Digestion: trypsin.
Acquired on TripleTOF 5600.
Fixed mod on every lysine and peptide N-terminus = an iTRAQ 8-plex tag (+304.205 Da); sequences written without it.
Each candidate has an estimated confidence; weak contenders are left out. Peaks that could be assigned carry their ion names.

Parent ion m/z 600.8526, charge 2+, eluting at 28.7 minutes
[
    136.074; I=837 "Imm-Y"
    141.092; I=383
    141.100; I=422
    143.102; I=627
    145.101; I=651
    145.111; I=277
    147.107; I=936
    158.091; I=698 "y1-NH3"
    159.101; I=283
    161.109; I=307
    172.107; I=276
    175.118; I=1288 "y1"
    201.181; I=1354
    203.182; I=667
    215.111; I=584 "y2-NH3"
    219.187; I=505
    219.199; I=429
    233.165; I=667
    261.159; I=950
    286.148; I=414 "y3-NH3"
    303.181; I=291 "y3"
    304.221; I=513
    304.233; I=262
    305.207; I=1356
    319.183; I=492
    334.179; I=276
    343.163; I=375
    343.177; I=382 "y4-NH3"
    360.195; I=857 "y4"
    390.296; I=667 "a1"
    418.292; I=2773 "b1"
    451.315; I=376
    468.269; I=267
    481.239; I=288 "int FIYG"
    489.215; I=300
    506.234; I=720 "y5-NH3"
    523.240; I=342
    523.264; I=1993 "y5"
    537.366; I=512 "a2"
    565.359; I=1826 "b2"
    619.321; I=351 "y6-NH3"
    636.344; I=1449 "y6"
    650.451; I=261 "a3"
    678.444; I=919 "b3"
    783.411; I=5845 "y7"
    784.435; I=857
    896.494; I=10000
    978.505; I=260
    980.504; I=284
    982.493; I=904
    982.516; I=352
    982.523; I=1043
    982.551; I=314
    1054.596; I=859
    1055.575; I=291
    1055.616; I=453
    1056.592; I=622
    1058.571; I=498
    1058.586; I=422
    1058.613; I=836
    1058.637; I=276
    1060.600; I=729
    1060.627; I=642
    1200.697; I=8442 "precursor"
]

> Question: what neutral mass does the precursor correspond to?
1199.691 Da, obtained as 2 × (m/z − 1.00728).

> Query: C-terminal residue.
R (arginine).

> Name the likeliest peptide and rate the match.
IFIYGAGR
How sure: firm, 99%
Lower-ranked matches: n/a

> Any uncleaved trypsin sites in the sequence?
Zero.

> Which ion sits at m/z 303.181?
You are looking at y3 at m/z 303.181, which corresponds to the last 3 residues (AGR), charge 1+.